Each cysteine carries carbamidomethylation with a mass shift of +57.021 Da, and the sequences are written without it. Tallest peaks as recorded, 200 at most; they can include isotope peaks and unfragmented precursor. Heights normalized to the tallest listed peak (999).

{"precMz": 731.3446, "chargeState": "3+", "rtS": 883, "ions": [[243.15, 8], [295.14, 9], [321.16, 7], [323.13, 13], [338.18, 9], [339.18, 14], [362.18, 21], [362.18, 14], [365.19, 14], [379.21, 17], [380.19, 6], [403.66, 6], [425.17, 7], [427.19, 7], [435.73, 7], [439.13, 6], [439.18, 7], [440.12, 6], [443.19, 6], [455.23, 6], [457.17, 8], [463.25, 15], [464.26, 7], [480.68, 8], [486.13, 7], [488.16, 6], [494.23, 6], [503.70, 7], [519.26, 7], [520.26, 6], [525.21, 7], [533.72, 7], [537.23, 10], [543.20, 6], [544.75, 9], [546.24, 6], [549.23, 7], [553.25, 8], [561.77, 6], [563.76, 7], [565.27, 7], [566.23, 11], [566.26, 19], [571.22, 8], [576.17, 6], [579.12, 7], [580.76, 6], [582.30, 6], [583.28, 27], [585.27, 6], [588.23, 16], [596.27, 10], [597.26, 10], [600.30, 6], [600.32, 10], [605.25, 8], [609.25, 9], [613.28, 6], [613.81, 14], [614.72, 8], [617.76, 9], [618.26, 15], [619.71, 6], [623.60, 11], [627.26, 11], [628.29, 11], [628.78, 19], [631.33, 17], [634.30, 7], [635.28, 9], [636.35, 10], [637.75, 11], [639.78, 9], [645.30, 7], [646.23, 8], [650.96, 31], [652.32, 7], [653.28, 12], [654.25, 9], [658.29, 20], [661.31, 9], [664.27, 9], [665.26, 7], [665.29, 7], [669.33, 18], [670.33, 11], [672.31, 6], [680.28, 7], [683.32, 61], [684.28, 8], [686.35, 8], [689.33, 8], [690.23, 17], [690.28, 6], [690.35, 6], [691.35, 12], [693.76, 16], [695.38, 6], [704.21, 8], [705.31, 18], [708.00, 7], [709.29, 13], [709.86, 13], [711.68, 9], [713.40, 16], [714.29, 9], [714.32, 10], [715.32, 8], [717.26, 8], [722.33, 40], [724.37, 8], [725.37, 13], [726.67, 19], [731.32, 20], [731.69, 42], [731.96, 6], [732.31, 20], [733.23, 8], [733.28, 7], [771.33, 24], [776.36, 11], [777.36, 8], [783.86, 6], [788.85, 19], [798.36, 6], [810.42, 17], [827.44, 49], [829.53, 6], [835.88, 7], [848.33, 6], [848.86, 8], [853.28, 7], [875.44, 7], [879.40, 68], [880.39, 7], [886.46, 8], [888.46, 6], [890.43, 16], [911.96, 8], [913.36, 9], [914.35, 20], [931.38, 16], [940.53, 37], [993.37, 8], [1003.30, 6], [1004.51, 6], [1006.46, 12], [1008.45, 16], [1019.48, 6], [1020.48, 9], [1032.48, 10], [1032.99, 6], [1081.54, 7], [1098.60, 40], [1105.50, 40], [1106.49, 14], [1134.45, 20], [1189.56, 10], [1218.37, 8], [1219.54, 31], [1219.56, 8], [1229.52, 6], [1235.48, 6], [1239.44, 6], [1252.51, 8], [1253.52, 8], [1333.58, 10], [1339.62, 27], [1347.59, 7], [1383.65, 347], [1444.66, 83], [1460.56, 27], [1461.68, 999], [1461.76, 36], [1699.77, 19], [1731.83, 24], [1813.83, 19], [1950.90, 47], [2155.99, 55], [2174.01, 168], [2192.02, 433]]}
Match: QIHNCYDYGTLNLHSQTK
Conf.: strong, 90%
Modifications: only the fixed ones | Chemical formula: C94H142N28O31S | Monoisotopic mass: 2191.0117 Da | Mass error: +0.1 ppm | Bonds covered: 12 of 17 | Order not fixed by the main ion series: Y6-D7, G9-T10, S15-K18
Ions assigned: 362.18 is b3-NH3, 379.21 is b3, 463.25 is y4, 464.26 is y4 isotope, 582.30 is y5-H2O, 583.28 is y5-NH3, 600.32 is y5, 617.76 is b10-H2O++, 618.26 is b10-NH3++, 631.33 is y11++, 635.28 is b5-H2O, 653.28 is b5, 695.38 is y6-H2O, 713.40 is y6, 810.42 is y7-NH3, 827.44 is y7, 913.36 is b7-H2O, 914.35 is b7-NH3, 931.38 is b7, 940.53 is y8, 1032.48 is y17++, 1032.99 is y17++ isotope, 1098.60 is y10, 1134.45 is b9-NH3, 1235.48 is b10-NH3, 1252.51 is b10, 1253.52 is b10 isotope, 1347.59 is b11-H2O, 1699.77 is y14, 1813.83 is y15, 1950.90 is y16, 2192.02 is prec

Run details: The proteins had been digested by trypsin. MS used: timsTOF Pro.